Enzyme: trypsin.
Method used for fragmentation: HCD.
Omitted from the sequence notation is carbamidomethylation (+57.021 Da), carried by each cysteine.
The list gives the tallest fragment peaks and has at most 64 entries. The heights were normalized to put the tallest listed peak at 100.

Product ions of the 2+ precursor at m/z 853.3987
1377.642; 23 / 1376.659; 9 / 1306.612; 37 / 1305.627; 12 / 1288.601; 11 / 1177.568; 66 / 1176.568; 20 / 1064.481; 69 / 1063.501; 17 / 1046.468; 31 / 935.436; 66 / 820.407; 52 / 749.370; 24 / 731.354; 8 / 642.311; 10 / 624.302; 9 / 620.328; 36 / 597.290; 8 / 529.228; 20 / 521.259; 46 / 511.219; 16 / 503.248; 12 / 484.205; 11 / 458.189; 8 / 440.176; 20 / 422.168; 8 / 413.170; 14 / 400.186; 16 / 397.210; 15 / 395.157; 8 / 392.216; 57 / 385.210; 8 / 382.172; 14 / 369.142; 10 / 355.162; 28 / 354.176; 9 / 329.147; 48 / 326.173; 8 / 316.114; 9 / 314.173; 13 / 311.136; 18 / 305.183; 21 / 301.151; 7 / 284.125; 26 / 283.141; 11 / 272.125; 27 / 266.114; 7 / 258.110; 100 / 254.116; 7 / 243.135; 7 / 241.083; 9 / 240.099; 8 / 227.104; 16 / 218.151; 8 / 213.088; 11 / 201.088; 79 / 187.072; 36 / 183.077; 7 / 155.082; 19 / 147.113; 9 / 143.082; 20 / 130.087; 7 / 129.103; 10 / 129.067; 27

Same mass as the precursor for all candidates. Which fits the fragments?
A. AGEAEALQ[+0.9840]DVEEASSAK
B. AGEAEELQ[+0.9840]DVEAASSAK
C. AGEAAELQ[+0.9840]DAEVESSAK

Answer: C
How many b and y ions does each candidate match? 15 for A, 9 for B and 19 for C.

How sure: fairly confident, 95%
What each peak is: 129.067: b2, 129.103: y1-H2O, 130.087: y1-NH3, 143.082: int AA, 147.113: y1, 183.077: int EA-H2O, 187.072: int GE, 201.088: int EA, 218.151: y2, 240.099: b3-H2O, 243.135: int EL, 254.116: int EAA-H2O, 258.110: b3, 272.125: int EAA, 301.151: a4, 305.183: y3, 311.136: b4-H2O, 314.173: int AEL, 316.114: int Q[+0.9840]DA, 329.147: b4, 382.172: b5-H2O, 385.210: int AAEL, 392.216: y4, 400.186: b5, 503.248: y5-H2O, 511.219: b6-H2O, 521.259: y5, 529.228: b6, 620.328: y6, 624.302: b7-H2O, 642.311: b7, 731.354: y7-H2O, 749.370: y7, 820.407: y8, 935.436: y9, 1046.468: y10-H2O, 1064.481: y10, 1177.568: y11, 1288.601: y12-H2O, 1306.612: y12, 1377.642: y13